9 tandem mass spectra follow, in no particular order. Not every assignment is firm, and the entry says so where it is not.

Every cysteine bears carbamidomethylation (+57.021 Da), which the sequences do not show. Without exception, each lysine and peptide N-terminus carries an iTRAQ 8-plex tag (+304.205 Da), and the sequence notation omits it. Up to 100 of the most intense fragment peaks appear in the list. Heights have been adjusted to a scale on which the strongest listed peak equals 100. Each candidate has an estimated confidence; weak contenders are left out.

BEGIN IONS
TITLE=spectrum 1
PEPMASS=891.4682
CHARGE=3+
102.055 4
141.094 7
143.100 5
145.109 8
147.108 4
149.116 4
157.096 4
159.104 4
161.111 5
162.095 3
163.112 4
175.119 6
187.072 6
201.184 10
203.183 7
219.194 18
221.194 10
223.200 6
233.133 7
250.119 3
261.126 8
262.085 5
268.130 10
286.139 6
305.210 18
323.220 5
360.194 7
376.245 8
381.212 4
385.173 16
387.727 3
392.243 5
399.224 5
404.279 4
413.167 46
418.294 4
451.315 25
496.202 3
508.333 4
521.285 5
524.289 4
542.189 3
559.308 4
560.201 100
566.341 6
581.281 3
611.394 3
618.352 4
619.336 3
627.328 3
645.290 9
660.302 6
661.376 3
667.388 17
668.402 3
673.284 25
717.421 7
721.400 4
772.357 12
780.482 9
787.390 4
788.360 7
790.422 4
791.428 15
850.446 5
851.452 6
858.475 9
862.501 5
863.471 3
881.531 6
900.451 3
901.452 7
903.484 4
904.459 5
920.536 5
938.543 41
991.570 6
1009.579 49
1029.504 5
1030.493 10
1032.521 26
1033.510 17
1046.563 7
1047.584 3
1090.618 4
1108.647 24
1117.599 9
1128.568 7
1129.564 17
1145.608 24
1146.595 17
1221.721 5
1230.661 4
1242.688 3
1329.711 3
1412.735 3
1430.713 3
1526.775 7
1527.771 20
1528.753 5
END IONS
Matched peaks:
m/z 102.055: E immonium
m/z 175.119: y1
m/z 305.210: tag ion
m/z 376.245: b1
m/z 618.352: b4
m/z 660.302: y5
m/z 717.421: b5
m/z 788.360: y6
m/z 901.452: y7
m/z 903.484: b7
m/z 1030.493: y8
m/z 1032.521: b8
m/z 1128.568: b9-NH3
m/z 1129.564: y9
m/z 1145.608: b9
m/z 1242.688: b10
m/z 1412.735: b12-H2O
m/z 1430.713: y12
m/z 1526.775: b13-NH3
m/z 1527.771: y13
Plausible peptides:
#1 AGGQVGEEIPTSIVEIQNQNQ[Deamidated]R [0.60]
#2 AGGQVGEEIPTSIVEIQNQ[Deamidated]NQR [0.25]
#3 AGGQVGEEIPTSIVEIQN[Deamidated]QNQR [0.05]
Localization is not certain.

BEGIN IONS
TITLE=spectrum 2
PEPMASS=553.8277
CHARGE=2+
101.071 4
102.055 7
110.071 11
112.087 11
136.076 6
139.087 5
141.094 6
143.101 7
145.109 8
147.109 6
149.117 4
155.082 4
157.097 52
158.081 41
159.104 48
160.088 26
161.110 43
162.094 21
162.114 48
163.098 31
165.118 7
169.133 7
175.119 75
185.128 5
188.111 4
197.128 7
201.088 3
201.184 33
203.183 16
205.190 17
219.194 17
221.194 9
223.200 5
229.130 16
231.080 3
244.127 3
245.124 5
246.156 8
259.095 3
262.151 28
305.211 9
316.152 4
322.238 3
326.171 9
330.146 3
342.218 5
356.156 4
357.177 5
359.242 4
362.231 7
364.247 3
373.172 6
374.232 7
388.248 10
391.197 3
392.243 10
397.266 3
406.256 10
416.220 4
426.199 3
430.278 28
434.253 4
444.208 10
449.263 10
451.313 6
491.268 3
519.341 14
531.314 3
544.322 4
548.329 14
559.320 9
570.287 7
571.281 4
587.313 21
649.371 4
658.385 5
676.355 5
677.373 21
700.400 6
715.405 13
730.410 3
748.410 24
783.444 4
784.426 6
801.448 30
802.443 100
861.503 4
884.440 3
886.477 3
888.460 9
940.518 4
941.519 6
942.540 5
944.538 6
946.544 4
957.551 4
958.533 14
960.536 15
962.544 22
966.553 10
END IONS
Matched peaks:
m/z 102.055: E immonium
m/z 112.087: R-NH3 immonium
m/z 175.119: y1
m/z 229.130: y2-NH3
m/z 246.156: y2
m/z 305.211: tag ion
m/z 342.218: y3-NH3
m/z 357.177: GVEA internal
m/z 359.242: y3
m/z 364.247: a1
m/z 392.243: b1
m/z 430.278: y4
m/z 449.263: b2
m/z 548.329: b3
m/z 559.320: y5
m/z 658.385: y6
m/z 677.373: b4
m/z 715.405: y7
m/z 730.410: b5-H2O
m/z 748.410: b5
m/z 861.503: b6
Plausible peptides:
#1 SGVEAIAR [0.99]

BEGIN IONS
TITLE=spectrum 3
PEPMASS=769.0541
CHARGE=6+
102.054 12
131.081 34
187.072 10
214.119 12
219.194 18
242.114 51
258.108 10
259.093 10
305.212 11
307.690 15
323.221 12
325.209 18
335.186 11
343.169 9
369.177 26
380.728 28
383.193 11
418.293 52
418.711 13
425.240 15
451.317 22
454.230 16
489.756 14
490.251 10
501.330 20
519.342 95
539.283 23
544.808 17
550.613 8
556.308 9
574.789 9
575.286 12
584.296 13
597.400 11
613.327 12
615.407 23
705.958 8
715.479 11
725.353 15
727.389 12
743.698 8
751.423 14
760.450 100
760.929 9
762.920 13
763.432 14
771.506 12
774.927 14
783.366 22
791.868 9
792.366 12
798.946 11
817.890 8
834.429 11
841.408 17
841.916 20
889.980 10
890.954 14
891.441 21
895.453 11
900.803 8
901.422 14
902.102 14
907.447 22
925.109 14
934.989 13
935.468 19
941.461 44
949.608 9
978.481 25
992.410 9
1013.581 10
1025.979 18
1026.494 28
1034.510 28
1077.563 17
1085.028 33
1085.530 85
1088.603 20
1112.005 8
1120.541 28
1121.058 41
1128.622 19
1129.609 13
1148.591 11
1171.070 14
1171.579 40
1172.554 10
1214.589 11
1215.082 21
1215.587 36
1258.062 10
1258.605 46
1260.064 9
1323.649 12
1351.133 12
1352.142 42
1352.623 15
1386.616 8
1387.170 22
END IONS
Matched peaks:
m/z 102.054: E immonium
m/z 214.119: AAA internal
m/z 258.108: AGE internal
m/z 305.212: tag ion
m/z 369.177: PGVD internal
m/z 418.293: b1
m/z 501.330: b2-H2O
m/z 519.342: b2
m/z 539.283: PVEAAA internal
m/z 760.450: b4
m/z 783.366: y5
m/z 841.916: y13²⁺
m/z 891.441: y14²⁺
m/z 901.422: y23³⁺
m/z 925.109: y24³⁺
m/z 1013.581: b7
m/z 1026.494: y16-NH3²⁺
m/z 1085.530: y17²⁺
m/z 1121.058: y18²⁺
m/z 1128.622: b8
m/z 1171.579: y19²⁺
m/z 1215.082: y20²⁺
m/z 1215.587: y20²⁺ M+1
m/z 1258.605: y21²⁺
m/z 1387.170: y24²⁺
Plausible peptides:
#1 ITP[Oxidation]QPGVDPVEAAAAVAGESSTATWTVVWTDLLTACERYR [0.40]

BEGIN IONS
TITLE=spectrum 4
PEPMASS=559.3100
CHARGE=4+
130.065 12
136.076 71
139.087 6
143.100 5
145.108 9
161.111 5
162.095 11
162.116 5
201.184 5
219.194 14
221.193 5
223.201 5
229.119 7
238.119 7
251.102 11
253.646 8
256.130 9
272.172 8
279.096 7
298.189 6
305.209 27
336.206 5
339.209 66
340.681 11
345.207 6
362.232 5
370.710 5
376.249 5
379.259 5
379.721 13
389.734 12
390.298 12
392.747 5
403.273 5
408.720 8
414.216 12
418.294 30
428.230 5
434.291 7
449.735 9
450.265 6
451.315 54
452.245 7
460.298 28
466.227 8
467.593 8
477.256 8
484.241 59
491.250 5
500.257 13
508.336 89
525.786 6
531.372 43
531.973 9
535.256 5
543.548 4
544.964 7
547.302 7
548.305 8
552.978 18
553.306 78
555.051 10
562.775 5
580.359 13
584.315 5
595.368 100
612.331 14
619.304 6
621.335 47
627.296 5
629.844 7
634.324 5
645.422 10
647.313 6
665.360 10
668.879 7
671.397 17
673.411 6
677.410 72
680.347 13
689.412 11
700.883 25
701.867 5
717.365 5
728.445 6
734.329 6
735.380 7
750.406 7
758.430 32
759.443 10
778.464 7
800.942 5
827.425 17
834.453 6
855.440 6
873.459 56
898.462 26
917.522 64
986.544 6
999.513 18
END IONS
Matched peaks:
m/z 305.209: tag ion
m/z 336.206: y3-H2O²⁺
m/z 376.249: b1
m/z 434.291: y1-NH3
m/z 451.315: y1
m/z 467.593: y10³⁺
m/z 555.051: parent-NH3⁴⁺
m/z 621.335: y8-NH3²⁺
m/z 629.844: y8²⁺
m/z 634.324: b3
m/z 665.360: y9²⁺
m/z 668.879: y10-CH4SO²⁺
m/z 680.347: b10²⁺
m/z 689.412: y3
m/z 700.883: y10²⁺
m/z 717.365: b4-H2O
m/z 735.380: b4
m/z 750.406: y11²⁺
m/z 800.942: y12²⁺
m/z 834.453: b5
Plausible peptides:
#1 AEETVAAM[Oxidation]VHSVTHK [0.45]

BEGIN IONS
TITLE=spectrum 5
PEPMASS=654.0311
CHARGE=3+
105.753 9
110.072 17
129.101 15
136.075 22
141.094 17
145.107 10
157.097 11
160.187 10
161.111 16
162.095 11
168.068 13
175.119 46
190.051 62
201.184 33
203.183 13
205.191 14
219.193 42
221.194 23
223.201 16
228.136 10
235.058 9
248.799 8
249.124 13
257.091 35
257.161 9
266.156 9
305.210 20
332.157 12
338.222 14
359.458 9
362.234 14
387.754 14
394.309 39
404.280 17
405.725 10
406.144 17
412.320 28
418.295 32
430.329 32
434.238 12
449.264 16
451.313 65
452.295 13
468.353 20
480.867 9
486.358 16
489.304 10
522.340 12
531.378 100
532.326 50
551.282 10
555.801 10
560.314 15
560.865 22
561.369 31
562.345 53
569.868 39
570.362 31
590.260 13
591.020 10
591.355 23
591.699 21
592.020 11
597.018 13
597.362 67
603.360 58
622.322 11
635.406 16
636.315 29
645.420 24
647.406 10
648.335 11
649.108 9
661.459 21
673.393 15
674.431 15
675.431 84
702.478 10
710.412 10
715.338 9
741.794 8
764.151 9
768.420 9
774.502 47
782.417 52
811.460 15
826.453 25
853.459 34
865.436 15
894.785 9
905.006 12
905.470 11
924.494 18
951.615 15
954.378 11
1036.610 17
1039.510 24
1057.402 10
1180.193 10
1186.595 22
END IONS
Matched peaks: none made
Plausible peptides: unknown

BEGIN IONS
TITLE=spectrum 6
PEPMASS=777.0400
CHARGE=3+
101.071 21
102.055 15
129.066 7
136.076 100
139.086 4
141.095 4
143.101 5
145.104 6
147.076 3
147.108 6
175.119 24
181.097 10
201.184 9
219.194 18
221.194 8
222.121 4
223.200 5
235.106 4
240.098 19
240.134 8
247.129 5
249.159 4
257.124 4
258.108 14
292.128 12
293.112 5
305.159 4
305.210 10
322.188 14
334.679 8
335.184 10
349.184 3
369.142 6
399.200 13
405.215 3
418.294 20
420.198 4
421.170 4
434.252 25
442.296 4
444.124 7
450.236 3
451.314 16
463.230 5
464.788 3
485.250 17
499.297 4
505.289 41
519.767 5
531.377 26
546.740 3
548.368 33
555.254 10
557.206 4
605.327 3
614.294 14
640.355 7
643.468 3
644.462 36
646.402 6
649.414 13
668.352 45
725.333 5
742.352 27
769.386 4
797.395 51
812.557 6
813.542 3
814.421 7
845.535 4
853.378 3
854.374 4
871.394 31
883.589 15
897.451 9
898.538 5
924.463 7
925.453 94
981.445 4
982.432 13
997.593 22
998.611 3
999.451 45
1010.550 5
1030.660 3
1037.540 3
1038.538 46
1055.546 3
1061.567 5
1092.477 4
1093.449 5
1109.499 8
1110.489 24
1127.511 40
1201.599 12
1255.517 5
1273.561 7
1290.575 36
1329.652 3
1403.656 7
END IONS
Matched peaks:
m/z 101.071: Q immonium
m/z 102.055: E immonium
m/z 136.076: Y immonium
m/z 175.119: y1
m/z 235.106: AY internal
m/z 240.098: EQ-H2O internal
m/z 257.124: QQ internal
m/z 258.108: EQ internal
m/z 292.128: YQ internal
m/z 293.112: YE internal
m/z 305.159: y2-NH3
m/z 305.210: tag ion
m/z 322.188: y2
m/z 405.215: QLY internal
m/z 421.170: YEQ internal
m/z 434.252: b1
m/z 485.250: y3
m/z 505.289: b2
m/z 555.254: y8-H2O²⁺
m/z 614.294: y4
m/z 640.355: a3
m/z 668.352: b3
m/z 725.333: y5-NH3
m/z 742.352: y5
m/z 797.395: b4
m/z 853.378: y6-H2O
m/z 854.374: y6-NH3
m/z 871.394: y6
m/z 925.453: b5
m/z 981.445: y7-H2O
m/z 982.432: y7-NH3
m/z 999.451: y7
m/z 1010.550: a6
m/z 1038.538: b6
m/z 1109.499: y8-H2O
m/z 1110.489: y8-NH3
m/z 1127.511: y8
m/z 1201.599: b7
m/z 1273.561: y9-NH3
m/z 1290.575: y9
m/z 1329.652: b8
m/z 1403.656: y10
Plausible peptides:
#1 EAYEQLYQQEQEYFR picked at isotope +1 [0.99]

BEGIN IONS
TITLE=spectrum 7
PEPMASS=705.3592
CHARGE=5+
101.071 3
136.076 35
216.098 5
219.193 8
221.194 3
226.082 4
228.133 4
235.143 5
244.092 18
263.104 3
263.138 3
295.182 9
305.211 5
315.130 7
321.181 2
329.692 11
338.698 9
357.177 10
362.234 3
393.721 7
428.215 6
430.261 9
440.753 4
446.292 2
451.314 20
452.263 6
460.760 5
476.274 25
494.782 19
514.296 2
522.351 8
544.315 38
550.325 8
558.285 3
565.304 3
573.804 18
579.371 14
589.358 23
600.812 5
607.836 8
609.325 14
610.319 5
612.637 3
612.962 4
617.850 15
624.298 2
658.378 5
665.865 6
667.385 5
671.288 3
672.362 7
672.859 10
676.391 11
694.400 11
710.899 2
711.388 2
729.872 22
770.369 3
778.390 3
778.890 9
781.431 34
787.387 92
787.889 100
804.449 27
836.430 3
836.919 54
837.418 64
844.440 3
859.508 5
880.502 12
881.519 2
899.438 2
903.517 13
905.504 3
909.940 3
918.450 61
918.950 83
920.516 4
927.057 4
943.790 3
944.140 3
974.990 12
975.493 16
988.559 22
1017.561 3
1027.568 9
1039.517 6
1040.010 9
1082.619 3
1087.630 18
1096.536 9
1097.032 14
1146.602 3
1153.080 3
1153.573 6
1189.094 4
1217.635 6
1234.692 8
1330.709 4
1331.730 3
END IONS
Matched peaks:
m/z 101.071: Q immonium
m/z 136.076: Y immonium
m/z 305.211: tag ion
m/z 315.130: NEA internal
m/z 362.234: b1
m/z 428.215: NEAL internal
m/z 451.314: y1
m/z 476.274: b2
m/z 550.325: y6²⁺
m/z 558.285: y11³⁺
m/z 589.358: b3
m/z 607.836: y7²⁺
m/z 612.637: y12³⁺
m/z 658.378: b4-H2O
m/z 672.362: y8²⁺
m/z 672.859: y8²⁺ M+1
m/z 676.391: b4
m/z 729.872: y9²⁺
m/z 778.390: y10-H2O²⁺
m/z 787.387: y10²⁺
m/z 787.889: y10²⁺ M+1
m/z 804.449: b5
m/z 836.919: y11²⁺
m/z 837.418: y11²⁺ M+1
m/z 903.517: b6
m/z 909.940: y12-NH3²⁺
m/z 918.450: y12²⁺
m/z 918.950: y12²⁺ M+1
m/z 974.990: y13²⁺
m/z 975.493: y13²⁺ M+1
m/z 1017.561: b7
m/z 1039.517: y14²⁺
m/z 1040.010: y14²⁺ M+1
m/z 1082.619: y6-NH3
m/z 1097.032: y15²⁺
m/z 1146.602: b8
m/z 1153.573: y16²⁺
m/z 1189.094: y17²⁺
m/z 1217.635: b9
m/z 1330.709: b10
Plausible peptides:
#1 GNLSQVNEALN[Deamidated]ELYVDDEDYESLRK [0.80]
#2 GNLSQVNEALNELYVDDEDYESLRK picked at isotope +1 [0.10]
A deamidated peptide is hard to tell from a heavier isotope of the unmodified one.

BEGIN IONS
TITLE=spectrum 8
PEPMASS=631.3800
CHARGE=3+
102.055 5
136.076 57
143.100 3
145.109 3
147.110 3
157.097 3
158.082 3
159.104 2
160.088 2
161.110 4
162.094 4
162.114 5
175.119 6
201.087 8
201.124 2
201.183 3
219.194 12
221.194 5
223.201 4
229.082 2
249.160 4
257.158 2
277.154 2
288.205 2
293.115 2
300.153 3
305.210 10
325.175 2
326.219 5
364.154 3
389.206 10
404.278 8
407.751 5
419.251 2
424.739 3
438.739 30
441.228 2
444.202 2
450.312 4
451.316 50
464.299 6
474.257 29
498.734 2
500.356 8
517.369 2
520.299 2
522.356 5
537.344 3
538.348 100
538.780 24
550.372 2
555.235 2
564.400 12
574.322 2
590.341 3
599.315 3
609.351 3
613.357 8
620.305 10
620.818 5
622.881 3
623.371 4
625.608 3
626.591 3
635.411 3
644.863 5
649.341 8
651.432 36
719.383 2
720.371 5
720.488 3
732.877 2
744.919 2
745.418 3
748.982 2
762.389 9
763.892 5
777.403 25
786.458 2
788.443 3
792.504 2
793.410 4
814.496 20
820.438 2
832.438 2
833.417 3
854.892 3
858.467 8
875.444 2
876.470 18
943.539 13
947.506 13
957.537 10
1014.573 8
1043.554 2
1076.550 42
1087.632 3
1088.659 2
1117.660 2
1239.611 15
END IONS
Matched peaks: none made
Plausible peptides: none found

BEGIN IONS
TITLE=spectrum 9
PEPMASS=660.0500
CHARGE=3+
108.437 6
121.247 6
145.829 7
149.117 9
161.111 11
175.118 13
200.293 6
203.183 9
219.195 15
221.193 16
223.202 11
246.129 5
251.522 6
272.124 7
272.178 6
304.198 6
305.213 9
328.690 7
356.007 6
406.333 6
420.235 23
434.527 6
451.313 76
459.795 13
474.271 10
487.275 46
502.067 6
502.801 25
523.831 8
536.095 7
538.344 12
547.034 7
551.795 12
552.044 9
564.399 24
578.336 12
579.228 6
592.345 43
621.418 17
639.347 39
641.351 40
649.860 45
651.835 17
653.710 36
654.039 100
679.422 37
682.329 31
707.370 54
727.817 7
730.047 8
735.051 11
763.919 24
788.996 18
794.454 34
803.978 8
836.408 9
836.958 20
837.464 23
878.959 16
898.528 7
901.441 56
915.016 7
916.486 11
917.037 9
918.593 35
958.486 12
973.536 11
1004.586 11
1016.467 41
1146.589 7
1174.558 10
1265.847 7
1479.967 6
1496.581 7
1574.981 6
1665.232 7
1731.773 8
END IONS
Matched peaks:
m/z 272.178: b2-NH3²⁺
m/z 305.213: tag ion
m/z 451.313: y1
m/z 487.275: b6²⁺
m/z 502.801: y6²⁺
m/z 564.399: y2
m/z 592.345: b8²⁺
m/z 641.351: b9-NH3²⁺
m/z 649.860: b9²⁺
m/z 653.710: parent-H2O³⁺
m/z 654.039: parent-NH3³⁺
m/z 679.422: y3
m/z 707.370: b10²⁺
m/z 763.919: b11²⁺
m/z 794.454: y4
m/z 973.536: b6
m/z 1004.586: y6
Plausible peptides:
#1 RVQGNNPLDDLK picked at isotope +1 [0.65]

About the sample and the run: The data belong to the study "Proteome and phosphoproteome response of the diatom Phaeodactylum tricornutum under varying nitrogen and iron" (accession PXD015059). The sample derives from Phaeodactylum tricornutum. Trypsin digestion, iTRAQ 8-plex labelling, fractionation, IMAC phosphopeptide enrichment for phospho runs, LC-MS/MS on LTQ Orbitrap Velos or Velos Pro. The protein sample was treated with trypsin for digestion. Run on LTQ Orbitrap Velos.